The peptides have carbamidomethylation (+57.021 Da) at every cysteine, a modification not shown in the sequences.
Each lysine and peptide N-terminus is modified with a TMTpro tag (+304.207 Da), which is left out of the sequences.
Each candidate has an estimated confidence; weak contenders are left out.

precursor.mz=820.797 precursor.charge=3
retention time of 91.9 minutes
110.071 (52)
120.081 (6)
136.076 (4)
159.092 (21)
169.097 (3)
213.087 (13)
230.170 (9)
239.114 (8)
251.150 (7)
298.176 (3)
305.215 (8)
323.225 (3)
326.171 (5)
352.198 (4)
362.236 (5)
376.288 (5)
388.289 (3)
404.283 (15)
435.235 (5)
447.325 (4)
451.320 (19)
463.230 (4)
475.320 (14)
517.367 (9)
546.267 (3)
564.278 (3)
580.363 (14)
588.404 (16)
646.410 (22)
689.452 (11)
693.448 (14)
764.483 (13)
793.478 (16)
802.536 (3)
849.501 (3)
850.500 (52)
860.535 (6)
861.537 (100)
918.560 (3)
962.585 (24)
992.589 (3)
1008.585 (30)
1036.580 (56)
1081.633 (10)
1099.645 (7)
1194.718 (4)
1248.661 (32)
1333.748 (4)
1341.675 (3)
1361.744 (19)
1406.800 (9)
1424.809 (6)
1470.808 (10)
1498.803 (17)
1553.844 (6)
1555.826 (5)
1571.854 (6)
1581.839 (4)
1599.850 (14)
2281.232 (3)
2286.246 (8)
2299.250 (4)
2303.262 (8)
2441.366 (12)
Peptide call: VLEFGWPDLHTPALEK, very strong, 99%
Mods: only the fixed ones | Chemical formula: C104[13C]14H180N22[15N]4O30 | Backbone bonds with an ion: 14 of 15
What each peak is: 861.537 -> y5, 1036.580 -> b6, 110.071 -> H immonium, 850.500 -> b5, 1248.661 -> b8, 1008.585 -> a6, 962.585 -> y6, 646.410 -> b3, 159.092 -> W immonium, 451.320 -> y1, 1361.744 -> b9, 1498.803 -> b10, 793.478 -> b4, 404.283 -> b1, 580.363 -> y2, 1599.850 -> b11, 693.448 -> y3, 213.087 -> internal PD, 764.483 -> y4, 1081.633 -> y7-H2O, 1470.808 -> a10, 517.367 -> b2, 1406.800 -> y10-H2O, 239.114 -> internal HT, 305.215 -> cleaved tag, 1099.645 -> y7, 251.150 -> internal LH, 120.081 -> F immonium, 1424.809 -> y10, 1571.854 -> a11, 376.288 -> a1, 326.171 -> internal PDL, 352.198 -> internal LHT, 463.230 -> internal PDLH, 1194.718 -> y8-H2O, 1333.748 -> a9, 1581.839 -> b11-H2O, 564.278 -> internal PDLHT, 169.097 -> internal PA

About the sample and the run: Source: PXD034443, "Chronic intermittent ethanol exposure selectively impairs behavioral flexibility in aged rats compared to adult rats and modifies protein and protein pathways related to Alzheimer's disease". This sample is of Rattus norvegicus origin. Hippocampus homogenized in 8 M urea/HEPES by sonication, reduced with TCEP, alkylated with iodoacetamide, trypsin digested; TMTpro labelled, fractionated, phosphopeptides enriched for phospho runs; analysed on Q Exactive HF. Experimental condition: material: hippocampus; time: young adult (8 weeks old at start); tmt mix: ethanol gavage and water gavage rats; fraction: 10. The digesting enzyme was trypsin. MS/MS acquired on Q Exactive HF.